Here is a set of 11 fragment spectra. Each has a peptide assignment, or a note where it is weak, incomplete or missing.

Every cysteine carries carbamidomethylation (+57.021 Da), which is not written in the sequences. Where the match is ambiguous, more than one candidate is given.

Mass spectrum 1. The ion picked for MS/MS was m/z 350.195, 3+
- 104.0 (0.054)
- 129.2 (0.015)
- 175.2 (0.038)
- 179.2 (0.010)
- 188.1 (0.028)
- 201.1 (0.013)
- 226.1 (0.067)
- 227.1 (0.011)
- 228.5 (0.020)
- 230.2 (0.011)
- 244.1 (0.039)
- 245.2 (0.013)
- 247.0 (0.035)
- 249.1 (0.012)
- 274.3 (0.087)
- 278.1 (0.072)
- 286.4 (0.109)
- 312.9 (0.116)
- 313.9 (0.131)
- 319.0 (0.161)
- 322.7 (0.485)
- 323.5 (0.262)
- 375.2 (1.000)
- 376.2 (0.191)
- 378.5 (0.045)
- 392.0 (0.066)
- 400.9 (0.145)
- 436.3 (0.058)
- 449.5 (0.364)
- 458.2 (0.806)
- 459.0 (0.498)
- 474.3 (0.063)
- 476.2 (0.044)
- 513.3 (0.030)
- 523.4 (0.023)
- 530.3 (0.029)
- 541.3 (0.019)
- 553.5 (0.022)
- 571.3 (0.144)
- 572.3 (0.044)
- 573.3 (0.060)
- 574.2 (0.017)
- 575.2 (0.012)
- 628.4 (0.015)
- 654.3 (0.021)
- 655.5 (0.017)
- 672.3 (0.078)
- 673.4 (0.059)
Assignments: 175.2 = y1 +R; 274.3 = y2 +V; 474.3 = y4 +VT; 571.3 = y5 +P; 286.4 = y5++; 400.9 = y7++ +KT; 458.2 = y8++ +D; 247.0 = b2 +MD; 476.2 = b4 +KT; 573.3 = b5 +P; 375.2 = y3 or b3; 572.3 = y5 isotope; 574.2 = b5 isotope
Call: MDKTPVTVR via the M+2 peak
How sure: very strong
Modified residues: none; Backbone bonds with an ion: 6 of 8; Taxon: Bacillus subtilis; Measured neutral mass: 1047.563 Da (M+2 peak); Stretches of unproven order: K3-T4, V6-T7

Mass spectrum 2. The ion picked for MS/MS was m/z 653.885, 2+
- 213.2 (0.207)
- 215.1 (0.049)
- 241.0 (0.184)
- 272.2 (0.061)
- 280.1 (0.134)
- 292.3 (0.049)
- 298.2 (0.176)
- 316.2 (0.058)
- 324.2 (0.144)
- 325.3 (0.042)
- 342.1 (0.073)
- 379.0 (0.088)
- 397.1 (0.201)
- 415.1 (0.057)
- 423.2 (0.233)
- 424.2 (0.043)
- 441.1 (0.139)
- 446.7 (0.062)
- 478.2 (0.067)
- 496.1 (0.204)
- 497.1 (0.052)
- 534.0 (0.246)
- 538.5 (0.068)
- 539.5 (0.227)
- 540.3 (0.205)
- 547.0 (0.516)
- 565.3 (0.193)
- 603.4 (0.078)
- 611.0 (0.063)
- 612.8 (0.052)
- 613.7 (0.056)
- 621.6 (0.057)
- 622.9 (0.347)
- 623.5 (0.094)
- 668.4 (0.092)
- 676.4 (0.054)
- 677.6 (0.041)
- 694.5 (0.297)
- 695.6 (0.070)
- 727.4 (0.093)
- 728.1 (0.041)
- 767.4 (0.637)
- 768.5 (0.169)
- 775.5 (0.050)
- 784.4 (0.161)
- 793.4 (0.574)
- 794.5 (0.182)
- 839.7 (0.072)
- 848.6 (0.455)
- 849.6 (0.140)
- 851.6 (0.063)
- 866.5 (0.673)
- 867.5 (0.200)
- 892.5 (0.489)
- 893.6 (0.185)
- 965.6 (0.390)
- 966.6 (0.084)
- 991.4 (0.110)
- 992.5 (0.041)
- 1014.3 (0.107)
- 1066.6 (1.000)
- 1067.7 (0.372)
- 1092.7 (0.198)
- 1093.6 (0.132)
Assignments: none
Call: unknown
Measured neutral mass: 1305.755 Da

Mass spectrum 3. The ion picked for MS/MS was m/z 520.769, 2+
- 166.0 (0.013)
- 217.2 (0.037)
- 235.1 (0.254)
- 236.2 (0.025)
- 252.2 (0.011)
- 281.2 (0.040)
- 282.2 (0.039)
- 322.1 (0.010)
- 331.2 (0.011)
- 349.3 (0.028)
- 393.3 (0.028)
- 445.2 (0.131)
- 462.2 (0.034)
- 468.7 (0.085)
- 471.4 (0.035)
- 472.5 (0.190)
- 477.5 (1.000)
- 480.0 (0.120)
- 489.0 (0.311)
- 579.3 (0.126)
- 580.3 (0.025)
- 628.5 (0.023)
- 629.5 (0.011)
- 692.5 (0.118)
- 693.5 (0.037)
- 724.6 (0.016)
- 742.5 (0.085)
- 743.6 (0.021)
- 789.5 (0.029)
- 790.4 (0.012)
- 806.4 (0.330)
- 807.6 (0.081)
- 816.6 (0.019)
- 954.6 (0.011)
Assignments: 322.1 = y2 +M(ox)R; 579.3 = y5 +GSI; 692.5 = y6 +L; 806.4 = y7 +N; 472.5 = y8++ +H; 235.1 = b2 +PH; 349.3 = b3 +N; 462.2 = b4 +L; 281.2 = y5-H2O++; 789.5 = y7-NH3; 217.2 = b2-H2O; 331.2 = b3-H2O; 445.2 = b4-NH3; 580.3 = y5 isotope; 693.5 = y6 isotope; 790.4 = y7-NH3 isotope; 807.6 = y7 isotope
Call: PHNLGSIM(ox)R
How sure: very strong
Modified residues: oxidation on M8; Backbone bonds with an ion: 5 of 8; Taxon: Bacillus subtilis; Measured neutral mass: 1039.523 Da; Cleavage: one end was not made by the enzyme; Stretches of unproven order: G5-I7, M8-R9

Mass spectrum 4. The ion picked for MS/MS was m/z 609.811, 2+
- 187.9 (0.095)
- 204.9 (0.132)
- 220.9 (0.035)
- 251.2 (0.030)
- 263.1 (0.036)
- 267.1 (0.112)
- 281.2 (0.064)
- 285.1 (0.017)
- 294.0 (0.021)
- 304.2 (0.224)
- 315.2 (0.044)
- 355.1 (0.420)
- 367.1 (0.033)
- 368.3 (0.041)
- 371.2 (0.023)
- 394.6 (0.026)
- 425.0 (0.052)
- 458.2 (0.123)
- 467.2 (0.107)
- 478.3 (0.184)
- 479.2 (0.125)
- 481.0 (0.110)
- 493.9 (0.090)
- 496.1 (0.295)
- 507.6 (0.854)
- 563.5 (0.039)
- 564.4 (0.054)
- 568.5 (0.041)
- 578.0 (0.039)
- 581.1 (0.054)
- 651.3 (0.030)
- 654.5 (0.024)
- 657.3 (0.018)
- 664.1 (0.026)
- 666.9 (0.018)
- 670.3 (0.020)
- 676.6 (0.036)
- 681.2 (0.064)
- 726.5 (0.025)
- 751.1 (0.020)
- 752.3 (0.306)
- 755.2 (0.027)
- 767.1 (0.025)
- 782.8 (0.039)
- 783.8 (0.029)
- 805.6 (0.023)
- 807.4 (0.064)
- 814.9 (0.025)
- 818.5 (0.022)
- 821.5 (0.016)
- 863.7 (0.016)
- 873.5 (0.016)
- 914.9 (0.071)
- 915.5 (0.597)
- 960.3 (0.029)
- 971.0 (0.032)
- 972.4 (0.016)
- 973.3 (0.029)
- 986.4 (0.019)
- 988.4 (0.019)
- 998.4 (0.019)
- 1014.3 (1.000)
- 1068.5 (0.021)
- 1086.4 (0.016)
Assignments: 204.9 = y1 +W; 304.2 = y2 +V; 467.2 = y3 +Y; 651.3 = y5 +LA; 681.2 = b7; 752.3 = b8 +A; 915.5 = b9 +Y; 1014.3 = b10 +V; 187.9 = y1-NH3; 664.1 = b7-NH3
Call: (+26)-QAGGEVLAYVW
How sure: strong
Modified residues: an acetaldehyde adduct on the N-terminus; Backbone bonds with an ion: 5 of 10; Taxon: Bacillus subtilis; Measured neutral mass: 1217.607 Da; Stretches of unproven order: Q1-V6

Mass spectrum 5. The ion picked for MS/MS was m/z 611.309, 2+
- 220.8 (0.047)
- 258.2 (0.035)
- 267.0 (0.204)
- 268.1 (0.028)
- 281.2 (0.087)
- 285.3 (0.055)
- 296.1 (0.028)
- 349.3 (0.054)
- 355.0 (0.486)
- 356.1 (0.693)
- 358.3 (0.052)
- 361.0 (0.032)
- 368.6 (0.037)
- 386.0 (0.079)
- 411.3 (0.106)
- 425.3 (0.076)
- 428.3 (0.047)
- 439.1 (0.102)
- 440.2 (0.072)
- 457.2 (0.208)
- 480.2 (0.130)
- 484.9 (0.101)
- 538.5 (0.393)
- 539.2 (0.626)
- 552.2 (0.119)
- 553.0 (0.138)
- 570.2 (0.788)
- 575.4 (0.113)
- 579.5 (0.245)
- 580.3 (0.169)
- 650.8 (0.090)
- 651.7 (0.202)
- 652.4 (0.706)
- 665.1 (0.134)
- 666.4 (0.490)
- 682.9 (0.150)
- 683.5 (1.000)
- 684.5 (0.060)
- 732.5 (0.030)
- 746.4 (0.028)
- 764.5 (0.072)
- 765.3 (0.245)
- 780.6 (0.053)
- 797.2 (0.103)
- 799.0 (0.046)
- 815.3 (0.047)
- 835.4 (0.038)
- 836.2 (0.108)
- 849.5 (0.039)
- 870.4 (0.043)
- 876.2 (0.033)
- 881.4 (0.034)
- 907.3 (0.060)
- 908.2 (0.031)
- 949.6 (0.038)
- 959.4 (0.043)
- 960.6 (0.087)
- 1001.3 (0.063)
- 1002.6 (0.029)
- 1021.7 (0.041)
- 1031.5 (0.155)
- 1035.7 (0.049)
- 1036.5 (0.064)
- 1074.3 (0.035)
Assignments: 425.3 = y4; 539.2 = y5 +N; 652.4 = y6 +I; 765.3 = y7 +L; 836.2 = y8 +A; 949.6 = y9 +I; 386.0 = b4; 457.2 = b5 +A; 570.2 = b6 +L; 683.5 = b7 +I; 797.2 = b8 +N; 960.6 = b9 +Y; 1031.5 = b10 +A; 439.1 = b5-H2O; 552.2 = b6-H2O; 666.4 = b7-NH3; 358.3 = a4; 684.5 = b7 isotope
Call: SANIALINYADG
How sure: very strong
Modified residues: none; Backbone bonds with an ion: 8 of 11; Taxon: Bacillus subtilis; Measured neutral mass: 1220.603 Da; Cleavage: one end was not made by the enzyme; Stretches of unproven order: S1-N3, D11-G12

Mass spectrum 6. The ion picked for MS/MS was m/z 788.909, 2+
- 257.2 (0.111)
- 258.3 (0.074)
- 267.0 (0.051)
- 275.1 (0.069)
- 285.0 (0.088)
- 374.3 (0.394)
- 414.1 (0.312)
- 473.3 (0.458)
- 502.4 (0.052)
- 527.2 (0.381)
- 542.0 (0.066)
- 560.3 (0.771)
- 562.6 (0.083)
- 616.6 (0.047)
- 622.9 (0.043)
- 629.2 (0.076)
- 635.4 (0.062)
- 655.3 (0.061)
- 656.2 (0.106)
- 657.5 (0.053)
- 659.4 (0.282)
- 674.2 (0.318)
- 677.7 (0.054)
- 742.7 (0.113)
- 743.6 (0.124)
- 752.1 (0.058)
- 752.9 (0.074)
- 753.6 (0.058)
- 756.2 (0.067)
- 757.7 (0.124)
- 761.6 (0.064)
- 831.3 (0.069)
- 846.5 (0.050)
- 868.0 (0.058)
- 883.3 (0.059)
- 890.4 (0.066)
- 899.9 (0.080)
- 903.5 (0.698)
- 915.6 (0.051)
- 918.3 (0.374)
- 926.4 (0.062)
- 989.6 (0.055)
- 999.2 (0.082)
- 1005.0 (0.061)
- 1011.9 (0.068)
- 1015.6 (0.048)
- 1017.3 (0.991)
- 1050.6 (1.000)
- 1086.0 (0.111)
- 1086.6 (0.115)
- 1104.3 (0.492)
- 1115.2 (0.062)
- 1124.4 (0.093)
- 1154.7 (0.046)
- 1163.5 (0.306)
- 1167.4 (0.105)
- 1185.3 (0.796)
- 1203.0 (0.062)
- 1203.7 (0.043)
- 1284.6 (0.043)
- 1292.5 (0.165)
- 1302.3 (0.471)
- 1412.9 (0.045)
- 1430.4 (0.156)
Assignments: 275.1 = y2 +QK; 374.3 = y3 +V; 473.3 = y4 +V; 560.3 = y5 +S; 659.4 = y6 +V; 903.5 = y8 +DE; 1050.6 = y9 +F; 1163.5 = y10 +L; 1292.5 = y11 +E; 285.0 = b2 +(ac)-LE; 414.1 = b3 +E; 527.2 = b4 +L; 674.2 = b5 +F; 918.3 = b7 +DE; 1017.3 = b8 +V; 1104.3 = b9 +S; 1203.7 = b10 +V; 1302.3 = b11 +V; 1430.4 = b12 +Q; 267.0 = b2-H2O; 656.2 = b5-H2O; 999.2 = b8-H2O; 1284.6 = b11-H2O; 257.2 = a2 or y2-H2O
Call: (ac)-LEELFDEVSVVQK
How sure: strong
Modified residues: acetylation on the N-terminus; Backbone bonds with an ion: 10 of 12; Taxon: Bacillus subtilis; Measured neutral mass: 1575.803 Da; Stretches of unproven order: L1-E2, D6-E7

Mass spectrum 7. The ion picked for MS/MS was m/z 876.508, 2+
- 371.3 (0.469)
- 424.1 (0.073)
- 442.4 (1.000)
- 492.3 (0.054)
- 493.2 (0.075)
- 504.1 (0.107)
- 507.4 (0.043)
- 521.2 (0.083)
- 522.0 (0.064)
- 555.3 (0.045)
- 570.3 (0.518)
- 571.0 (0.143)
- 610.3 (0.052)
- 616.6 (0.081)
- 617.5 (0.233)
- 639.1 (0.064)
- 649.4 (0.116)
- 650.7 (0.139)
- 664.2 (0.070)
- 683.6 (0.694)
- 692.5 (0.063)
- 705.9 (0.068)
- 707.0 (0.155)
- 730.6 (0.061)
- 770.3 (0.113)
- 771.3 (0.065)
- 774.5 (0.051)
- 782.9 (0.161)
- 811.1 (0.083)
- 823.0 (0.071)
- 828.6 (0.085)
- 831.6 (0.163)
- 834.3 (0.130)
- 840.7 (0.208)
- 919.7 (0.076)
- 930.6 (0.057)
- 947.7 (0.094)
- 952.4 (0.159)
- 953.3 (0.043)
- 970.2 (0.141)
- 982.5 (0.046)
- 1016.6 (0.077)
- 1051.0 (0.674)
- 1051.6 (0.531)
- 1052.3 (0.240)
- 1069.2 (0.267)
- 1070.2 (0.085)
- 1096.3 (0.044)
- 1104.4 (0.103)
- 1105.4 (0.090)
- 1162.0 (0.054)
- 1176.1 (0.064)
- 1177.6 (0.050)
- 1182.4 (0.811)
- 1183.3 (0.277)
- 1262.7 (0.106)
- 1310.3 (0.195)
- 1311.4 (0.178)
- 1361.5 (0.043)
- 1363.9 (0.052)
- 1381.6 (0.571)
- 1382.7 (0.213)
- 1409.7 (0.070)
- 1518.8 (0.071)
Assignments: 371.3 = y3 +PVR; 442.4 = y4 +A; 570.3 = y5 +Q; 683.6 = y6 +L; 982.5 = y9 +LSV; 770.3 = b7; 970.2 = b9 +LS; 1182.4 = b11 +VL; 1381.6 = b13 +QA; 424.1 = y4-H2O; 1409.7 = y13-NH3; 639.1 = b6-H2O; 952.4 = b9-H2O; 1051.6 = b10-H2O; 771.3 = b7 isotope; 953.3 = b9-H2O isotope; 1183.3 = b11 isotope; 1382.7 = b13 isotope
Call: (+26)-EGLLSMLLSVLQAPVR
How sure: weak
Measured neutral mass: 1751.001 Da

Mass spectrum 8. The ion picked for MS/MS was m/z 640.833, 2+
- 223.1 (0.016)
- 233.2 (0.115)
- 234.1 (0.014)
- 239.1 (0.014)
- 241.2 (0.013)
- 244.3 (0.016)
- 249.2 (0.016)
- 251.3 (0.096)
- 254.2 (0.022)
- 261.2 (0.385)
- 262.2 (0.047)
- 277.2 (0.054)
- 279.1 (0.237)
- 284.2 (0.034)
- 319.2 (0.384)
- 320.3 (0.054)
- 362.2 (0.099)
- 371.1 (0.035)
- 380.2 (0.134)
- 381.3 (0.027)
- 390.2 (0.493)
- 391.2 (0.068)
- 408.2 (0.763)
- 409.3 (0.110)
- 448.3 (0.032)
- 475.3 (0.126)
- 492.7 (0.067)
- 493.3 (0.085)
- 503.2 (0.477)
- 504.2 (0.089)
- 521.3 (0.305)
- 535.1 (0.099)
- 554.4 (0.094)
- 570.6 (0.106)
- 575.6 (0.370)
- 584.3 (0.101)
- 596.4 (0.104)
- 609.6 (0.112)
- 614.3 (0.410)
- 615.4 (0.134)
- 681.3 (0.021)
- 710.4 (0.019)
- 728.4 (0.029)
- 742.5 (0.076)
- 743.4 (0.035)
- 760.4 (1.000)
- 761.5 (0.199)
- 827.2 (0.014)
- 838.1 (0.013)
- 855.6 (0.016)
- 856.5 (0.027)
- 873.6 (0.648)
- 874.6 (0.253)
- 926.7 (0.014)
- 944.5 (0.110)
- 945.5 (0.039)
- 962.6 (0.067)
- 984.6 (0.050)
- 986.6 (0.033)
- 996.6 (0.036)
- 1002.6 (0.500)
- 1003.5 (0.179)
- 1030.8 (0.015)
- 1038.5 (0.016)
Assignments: 319.2 = y3 +GSR; 448.3 = y4 +E; 535.1 = y5 +S; 760.4 = y7 +KP; 873.6 = y8 +L; 1002.6 = y9 +E; 570.6 = y10++ +H; 279.1 = b2 +(fo)-LH; 408.2 = b3 +E; 521.3 = b4 +L; 962.6 = b8; 742.5 = y7-H2O; 856.5 = y8-NH3; 984.6 = y9-H2O; 261.2 = b2-H2O; 390.2 = b3-H2O; 728.4 = b6-H2O; 944.5 = b8-H2O; 251.3 = a2; 380.2 = a3; 493.3 = a4; 409.3 = b3 isotope; 761.5 = y7 isotope; 874.6 = y8 isotope; 1003.5 = y9 isotope
Call: (fo)-LHELKPSEGSR
How sure: strong
Modified residues: formylation on the N-terminus; Backbone bonds with an ion: 7 of 10; Taxon: Bacillus subtilis; Measured neutral mass: 1279.651 Da; Stretches of unproven order: K5-P6, G9-R11

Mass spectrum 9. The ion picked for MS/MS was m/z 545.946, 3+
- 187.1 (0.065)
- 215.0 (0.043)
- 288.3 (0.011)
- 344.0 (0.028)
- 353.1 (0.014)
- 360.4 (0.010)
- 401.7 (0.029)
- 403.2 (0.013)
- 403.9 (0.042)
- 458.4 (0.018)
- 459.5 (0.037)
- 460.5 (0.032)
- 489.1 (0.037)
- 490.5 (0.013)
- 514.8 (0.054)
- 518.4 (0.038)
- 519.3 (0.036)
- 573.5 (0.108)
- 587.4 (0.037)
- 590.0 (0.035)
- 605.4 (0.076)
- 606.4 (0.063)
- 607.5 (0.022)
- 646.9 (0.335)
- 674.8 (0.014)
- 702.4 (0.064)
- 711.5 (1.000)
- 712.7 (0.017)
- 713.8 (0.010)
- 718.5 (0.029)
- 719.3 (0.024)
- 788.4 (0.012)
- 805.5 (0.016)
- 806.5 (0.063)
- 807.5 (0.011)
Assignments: 587.4 = y5; 401.7 = y7++ +SK; 459.5 = y8++ +D; 573.5 = y10++ +VE; 646.9 = y11++ +F; 711.5 = y12++ +E; 215.0 = b2 +DV; 344.0 = b3 +E; 514.8 = y9-H2O++; 187.1 = a2
Call: DVEFVEDSKQ(deam)GIIR
How sure: strong
Modified residues: deamidation on Q10; Backbone bonds with an ion: 6 of 13; Taxon: Bacillus subtilis; Measured neutral mass: 1634.816 Da; Stretches of unproven order: D1-V2, V5-E6, S8-K9, Q10-R14

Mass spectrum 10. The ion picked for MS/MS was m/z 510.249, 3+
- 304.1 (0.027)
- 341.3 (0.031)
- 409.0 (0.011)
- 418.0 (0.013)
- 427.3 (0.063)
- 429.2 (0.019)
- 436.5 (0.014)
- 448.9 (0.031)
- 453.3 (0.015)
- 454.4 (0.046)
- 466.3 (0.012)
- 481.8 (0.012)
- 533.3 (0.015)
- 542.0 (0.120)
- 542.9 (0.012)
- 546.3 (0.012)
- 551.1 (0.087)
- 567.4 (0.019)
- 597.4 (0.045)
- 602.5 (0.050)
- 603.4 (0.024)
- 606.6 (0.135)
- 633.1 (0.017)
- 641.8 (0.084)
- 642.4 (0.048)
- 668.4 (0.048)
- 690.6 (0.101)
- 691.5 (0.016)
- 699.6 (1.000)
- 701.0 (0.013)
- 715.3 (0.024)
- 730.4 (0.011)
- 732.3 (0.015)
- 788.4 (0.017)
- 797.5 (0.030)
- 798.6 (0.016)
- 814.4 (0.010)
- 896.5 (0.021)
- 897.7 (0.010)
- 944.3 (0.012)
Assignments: 341.3 = y3 +GHK; 454.4 = y4 +L; 668.4 = y6 +TI; 797.5 = y7 +E; 896.5 = y8 +V; 448.9 = y8++; 542.0 = y10++ +GE; 606.6 = y11++ +E; 641.8 = y12++ +A; 699.6 = y13++ +N(deam); 732.3 = b7; 597.4 = y11-H2O++; 690.6 = y13-H2O++; 715.3 = b7-NH3; 798.6 = y7 isotope; 897.7 = y8 isotope
Call: MN(deam)AEGEVETILGHK
How sure: strong
Modified residues: deamidation on N2; Backbone bonds with an ion: 9 of 13; Taxon: Bacillus subtilis; Measured neutral mass: 1527.725 Da; Stretches of unproven order: G5-E6, T9-I10, G12-K14

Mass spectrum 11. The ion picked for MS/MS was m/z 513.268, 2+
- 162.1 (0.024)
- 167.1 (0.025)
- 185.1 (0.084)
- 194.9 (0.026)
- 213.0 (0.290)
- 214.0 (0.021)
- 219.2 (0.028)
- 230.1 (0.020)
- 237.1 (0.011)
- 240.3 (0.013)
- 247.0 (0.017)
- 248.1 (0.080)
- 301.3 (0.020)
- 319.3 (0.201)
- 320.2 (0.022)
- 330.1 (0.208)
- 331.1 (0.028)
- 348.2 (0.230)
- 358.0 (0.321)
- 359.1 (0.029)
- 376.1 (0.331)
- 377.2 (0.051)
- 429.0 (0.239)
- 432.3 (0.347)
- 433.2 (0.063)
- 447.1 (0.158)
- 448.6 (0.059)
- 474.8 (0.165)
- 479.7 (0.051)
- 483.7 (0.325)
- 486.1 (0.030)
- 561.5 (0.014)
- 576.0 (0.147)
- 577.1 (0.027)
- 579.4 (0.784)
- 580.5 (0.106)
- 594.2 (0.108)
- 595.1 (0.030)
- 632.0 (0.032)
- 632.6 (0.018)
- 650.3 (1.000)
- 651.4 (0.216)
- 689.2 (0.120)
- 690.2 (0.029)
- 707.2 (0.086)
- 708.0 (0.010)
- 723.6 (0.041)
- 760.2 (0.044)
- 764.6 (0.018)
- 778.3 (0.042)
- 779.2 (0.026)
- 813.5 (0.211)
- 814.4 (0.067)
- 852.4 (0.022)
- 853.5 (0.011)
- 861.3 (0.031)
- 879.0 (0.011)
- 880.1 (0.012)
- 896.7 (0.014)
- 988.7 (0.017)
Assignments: none
Call: no peptide assigned
Measured neutral mass: 1024.521 Da

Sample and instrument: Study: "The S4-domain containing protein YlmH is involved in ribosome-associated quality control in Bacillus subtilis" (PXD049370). The sample was taken from Bacillus subtilis subsp. subtilis str. 168. The study looks for new ribosome rescue factors in Bacillus subtilis and identifies YlmH as a ribosome-associated quality control factor. Proteomics of anti-FLAG pull-downs (YlmH-FLAG, other tagged proteins and an untagged control) confirmed that YlmH co-purifies with 50S ribosomal subunit proteins. Proteins were proteolysed with trypsin. The peptides were measured on Q Exactive Plus. MS2 resolution: low (0.5 m/z tolerance).